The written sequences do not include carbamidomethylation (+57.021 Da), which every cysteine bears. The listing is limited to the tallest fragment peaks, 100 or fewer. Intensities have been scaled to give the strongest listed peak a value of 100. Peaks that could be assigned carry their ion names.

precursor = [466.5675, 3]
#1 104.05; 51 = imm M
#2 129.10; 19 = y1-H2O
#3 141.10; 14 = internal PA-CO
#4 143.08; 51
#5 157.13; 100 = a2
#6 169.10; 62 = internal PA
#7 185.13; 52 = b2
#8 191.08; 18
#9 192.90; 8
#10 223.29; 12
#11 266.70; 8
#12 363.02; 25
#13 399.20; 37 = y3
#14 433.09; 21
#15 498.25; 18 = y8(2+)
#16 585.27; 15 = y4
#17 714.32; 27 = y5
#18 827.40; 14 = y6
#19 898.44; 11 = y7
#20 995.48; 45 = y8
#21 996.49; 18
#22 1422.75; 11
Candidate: LASMPAIEWHDK
ID confidence: 99%
PTMs: none | Formula: C63H96N16O18S | Mass error: -0.2 ppm | Intensity explained: 73% | Cleavages seen: 7 of 11 | Protein match: Phosphoribosylamine--glycine ligase (purD, A0A060HHQ0) | Precursor neutral mass: 1396.681 Da

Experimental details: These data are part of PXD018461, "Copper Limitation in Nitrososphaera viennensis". Species of origin: Nitrososphaera viennensis EN76. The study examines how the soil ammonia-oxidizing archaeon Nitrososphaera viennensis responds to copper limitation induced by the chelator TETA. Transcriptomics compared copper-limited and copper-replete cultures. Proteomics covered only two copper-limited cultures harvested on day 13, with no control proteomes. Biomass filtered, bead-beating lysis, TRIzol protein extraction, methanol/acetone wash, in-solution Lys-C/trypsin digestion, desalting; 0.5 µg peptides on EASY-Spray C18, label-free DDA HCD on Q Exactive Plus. Sample conditions: strain: EN76; material: cells; treatment: copper limitation (TETA chelator); time: 13 days; extract: TRIzol protein extract. Protease used: trypsin. Spectrometer: Q Exactive Plus. Peaks come from MaxQuant's processed lists, in which most multiply charged fragments are given as 1+.